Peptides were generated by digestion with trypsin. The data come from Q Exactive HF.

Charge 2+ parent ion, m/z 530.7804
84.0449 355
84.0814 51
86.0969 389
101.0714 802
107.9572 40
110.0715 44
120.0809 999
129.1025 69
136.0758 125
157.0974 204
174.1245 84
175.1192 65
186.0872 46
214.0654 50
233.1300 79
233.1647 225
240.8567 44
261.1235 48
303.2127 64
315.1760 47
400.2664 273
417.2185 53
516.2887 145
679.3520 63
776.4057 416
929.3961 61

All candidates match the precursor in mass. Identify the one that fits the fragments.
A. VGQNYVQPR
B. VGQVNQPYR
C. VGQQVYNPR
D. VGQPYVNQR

D: VGQPYVNQR. Matched b and y ion counts: 3 for A, 3 for B, 3 for C and 6 for D.

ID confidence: high, 99%
Labelled peaks: Imm-Q at 101.0714, y6 at 776.4057, Imm-Q-NH3 at 84.0449, b2 at 157.0974, y4 at 516.2887, Imm-Y at 136.0758, a2 at 129.1025, y1 at 175.1192, y5 at 679.3520, y3 at 417.2185